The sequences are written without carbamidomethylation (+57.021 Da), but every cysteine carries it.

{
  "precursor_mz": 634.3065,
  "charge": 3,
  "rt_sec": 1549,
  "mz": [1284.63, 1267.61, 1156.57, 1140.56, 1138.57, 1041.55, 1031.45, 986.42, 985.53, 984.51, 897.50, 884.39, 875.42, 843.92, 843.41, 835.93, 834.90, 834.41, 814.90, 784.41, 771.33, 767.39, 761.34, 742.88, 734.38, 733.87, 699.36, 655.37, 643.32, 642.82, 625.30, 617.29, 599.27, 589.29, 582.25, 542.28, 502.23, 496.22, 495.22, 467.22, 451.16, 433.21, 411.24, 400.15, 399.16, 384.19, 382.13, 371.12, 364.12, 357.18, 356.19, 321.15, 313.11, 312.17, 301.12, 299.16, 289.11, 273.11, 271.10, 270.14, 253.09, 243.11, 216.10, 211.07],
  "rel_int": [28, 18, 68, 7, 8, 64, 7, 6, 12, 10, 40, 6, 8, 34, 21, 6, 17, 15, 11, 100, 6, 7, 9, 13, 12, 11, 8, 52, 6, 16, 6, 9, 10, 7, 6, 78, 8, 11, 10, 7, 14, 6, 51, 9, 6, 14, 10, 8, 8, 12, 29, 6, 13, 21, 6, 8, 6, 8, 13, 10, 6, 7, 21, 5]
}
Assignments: 312.17: y2 +HR, 411.24: y3 +V, 542.28: y4 +M, 655.37: y5 +L, 784.41: y6 +E, 897.50: y7 +L, 984.51: y8 +S, 1041.55: y9 +G, 1156.57: y10 +D, 1284.63: y11 +Q, 642.82: y11++, 699.36: y12++ +L, 742.88: y13++ +S, 814.90: y15++ +GS, 843.41: y16++ +G, 216.10: b2 +SQ, 617.29: b7, 767.39: y6-NH3, 1138.57: y10-H2O, 1267.61: y11-NH3, 733.87: y13-H2O++, 734.38: y13-NH3++, 834.41: y16-H2O++, 834.90: y16-NH3++, 313.11: b4-NH3, 399.16: b5-H2O, 400.15: b5-NH3, 599.27: b7-H2O, 986.42: b11-H2O, 589.29: a7, 301.12: int. QDG, 357.18: int. LQD, 843.92: y16++ M+1, 985.53: y8 M+1
Candidate: SQGGSSLQDGSLELMVHR (confidence 99%)
Modifications: none
Formula: C77H129N25O29S
Calculated mass: 1899.9109 Da
Precursor error: -6.9 ppm
Matched intensity: 76%
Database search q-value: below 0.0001
Protein match: Lysosomal alpha-mannosidase (Man2b1, O09159)
Species: Mus musculus
Order not shown by the fragments: S1-Q2, G4-S5, H17-R18

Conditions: The origin of the sample is Mus musculus. Sample details: material: spleen macrophages; health: beta-thalassemia; genotype: Hbbth3/+ (heterozygous beta1/beta2 globin deletion). Protease used: trypsin. Note that the instrument was timsTOF Pro 2.